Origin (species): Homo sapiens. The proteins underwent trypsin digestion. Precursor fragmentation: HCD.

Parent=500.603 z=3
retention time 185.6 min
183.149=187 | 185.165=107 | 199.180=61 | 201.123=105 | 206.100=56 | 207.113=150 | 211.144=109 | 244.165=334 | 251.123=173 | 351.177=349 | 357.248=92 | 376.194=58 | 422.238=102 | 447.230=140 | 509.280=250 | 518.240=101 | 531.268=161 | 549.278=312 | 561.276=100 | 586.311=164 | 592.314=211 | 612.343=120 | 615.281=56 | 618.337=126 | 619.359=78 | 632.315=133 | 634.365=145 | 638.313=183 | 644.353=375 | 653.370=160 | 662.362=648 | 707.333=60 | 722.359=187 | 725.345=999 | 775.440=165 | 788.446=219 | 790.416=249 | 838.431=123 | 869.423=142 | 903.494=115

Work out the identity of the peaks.
422.238 (y3), 638.313 (y5), 725.345 (y6), 838.431 (y7), 351.177 (b3), 549.278 (b5), 662.362 (b6), 775.440 (b7), 707.333 (y6-H2O), 531.268 (b5-H2O), 644.353 (b6-H2O), 634.365 (a6), 201.123 (internal IS)

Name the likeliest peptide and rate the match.
[Carbamyl]-GIHPTIISESFQK
Probability: 99%